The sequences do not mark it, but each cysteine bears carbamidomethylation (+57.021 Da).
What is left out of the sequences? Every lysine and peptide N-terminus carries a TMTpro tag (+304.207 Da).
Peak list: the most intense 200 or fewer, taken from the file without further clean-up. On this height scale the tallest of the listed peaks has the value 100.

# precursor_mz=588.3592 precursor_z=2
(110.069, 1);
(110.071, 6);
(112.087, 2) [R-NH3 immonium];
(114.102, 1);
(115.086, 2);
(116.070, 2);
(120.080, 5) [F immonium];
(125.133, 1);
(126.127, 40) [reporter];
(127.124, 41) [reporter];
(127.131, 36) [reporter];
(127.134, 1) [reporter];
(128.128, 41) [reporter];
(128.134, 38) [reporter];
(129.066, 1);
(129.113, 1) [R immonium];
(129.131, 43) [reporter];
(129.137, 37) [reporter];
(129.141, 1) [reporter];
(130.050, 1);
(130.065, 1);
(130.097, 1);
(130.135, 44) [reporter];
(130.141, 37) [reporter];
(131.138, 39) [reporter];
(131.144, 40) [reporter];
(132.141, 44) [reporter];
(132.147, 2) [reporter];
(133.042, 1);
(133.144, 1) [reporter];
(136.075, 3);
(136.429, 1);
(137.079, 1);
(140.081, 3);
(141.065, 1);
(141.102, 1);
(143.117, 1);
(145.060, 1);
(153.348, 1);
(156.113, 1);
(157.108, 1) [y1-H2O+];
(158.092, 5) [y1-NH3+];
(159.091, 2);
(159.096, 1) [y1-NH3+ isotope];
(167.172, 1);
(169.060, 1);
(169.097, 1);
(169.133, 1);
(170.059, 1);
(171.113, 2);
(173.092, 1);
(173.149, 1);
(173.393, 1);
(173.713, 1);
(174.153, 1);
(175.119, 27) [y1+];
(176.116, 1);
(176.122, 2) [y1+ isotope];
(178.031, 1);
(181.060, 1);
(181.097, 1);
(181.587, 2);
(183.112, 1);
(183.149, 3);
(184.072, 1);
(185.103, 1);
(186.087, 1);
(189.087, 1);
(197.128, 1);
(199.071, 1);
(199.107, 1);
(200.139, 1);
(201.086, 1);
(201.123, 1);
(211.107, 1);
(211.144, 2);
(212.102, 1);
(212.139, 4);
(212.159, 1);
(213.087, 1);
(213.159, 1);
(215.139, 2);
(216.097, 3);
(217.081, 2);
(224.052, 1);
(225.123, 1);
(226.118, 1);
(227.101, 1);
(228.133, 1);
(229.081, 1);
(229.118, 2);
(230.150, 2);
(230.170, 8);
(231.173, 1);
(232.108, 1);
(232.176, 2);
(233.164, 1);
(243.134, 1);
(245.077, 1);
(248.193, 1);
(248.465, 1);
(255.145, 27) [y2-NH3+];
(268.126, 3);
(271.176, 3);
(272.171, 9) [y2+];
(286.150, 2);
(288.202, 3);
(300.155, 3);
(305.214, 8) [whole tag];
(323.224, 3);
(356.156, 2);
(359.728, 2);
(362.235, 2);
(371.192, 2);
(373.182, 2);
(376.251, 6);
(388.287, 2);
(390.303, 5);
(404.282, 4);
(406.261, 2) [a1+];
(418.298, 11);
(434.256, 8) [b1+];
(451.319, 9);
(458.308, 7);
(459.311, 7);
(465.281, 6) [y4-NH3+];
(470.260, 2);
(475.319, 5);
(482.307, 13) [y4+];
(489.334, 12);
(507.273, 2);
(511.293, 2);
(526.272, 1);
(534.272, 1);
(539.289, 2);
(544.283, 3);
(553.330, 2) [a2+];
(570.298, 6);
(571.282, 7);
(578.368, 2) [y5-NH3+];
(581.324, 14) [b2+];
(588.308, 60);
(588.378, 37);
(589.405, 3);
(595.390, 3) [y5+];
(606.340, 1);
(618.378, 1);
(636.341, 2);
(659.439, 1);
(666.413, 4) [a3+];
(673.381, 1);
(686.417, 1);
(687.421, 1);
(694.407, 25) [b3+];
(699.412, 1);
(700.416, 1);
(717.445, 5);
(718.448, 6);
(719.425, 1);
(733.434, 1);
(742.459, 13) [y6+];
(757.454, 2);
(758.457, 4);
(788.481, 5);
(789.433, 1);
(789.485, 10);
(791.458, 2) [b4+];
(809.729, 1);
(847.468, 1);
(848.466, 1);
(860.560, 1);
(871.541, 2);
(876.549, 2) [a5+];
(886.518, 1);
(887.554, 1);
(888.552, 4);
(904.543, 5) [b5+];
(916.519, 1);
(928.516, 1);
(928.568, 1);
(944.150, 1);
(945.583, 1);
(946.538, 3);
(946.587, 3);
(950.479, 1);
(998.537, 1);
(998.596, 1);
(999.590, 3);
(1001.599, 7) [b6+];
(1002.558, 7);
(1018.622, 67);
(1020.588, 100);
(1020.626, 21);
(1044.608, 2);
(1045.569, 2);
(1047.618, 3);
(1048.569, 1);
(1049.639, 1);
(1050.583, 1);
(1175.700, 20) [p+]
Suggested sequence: EFIPLPR
Estimated probability: 0.99
PTMs: only the fixed ones
Theoretical neutral mass: 1174.7035 Da
Protein match: Nucleolar pre-ribosomal-associated protein 1 (Urb1, Q571H0)
Protein positions: 415-421
Species: Mus musculus
Precursor neutral mass: 1174.704 Da

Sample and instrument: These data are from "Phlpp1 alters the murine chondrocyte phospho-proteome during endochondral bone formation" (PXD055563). The specimen is from Mus musculus. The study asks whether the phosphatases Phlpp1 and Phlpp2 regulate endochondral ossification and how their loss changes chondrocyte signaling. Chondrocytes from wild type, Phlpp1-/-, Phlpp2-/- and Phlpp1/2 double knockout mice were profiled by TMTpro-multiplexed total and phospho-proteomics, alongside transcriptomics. Sample conditions: material: chondrocytes; extract: total protein (unenriched); fraction: 10. Proteins were cut into peptides with trypsin. Instrument: Orbitrap Fusion Lumos.